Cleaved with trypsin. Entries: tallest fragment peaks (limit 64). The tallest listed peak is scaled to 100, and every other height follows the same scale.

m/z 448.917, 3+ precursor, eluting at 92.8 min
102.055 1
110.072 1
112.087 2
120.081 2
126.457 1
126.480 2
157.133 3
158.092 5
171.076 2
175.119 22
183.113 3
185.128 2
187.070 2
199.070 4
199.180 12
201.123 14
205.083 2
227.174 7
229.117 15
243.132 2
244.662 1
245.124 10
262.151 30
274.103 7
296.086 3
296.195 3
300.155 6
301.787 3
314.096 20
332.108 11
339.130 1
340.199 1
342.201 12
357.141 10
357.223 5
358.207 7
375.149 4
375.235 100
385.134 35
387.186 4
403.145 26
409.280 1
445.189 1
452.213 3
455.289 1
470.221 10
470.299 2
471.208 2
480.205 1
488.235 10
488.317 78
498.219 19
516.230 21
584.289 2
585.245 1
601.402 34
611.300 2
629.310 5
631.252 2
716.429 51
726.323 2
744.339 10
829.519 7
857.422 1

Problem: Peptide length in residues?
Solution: 12 amino acid residues.

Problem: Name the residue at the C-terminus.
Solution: R, arginine.

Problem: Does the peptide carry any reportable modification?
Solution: No, none.

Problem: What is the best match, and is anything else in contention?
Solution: ESDAIIDLLLSR
Certainty: confident

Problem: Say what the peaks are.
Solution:
y3	375.235
y4	488.317
y6	716.429
b4-H2O	385.134
y5	601.402
y2	262.151
b4	403.145
y1	175.119
b5	516.230
b3-H2O	314.096
b5-H2O	498.219
internal-ID	229.117
internal-LS	201.123
internal-II-CO	199.180
internal-IID	342.201
b3	332.108
b7	744.339
a5	488.235
y2-NH3	245.124
y3-NH3	358.207
y7	829.519
internal-II	227.174
internal-SDA	274.103
internal-DAI	300.155
y1-NH3	158.092
y3-H2O	357.223
b6	629.310
internal-SDAI	387.186
b2-H2O	199.070
a4	375.149
internal-AI-CO	157.133
internal-LS-H2O	183.113
b7-H2O	726.323
b6-H2O	611.300
internal-AI	185.128
internal-DA	187.070
imm. R-NH3	112.087
a1	102.055
y4++	244.662
internal-IIDL	455.289
b8	857.422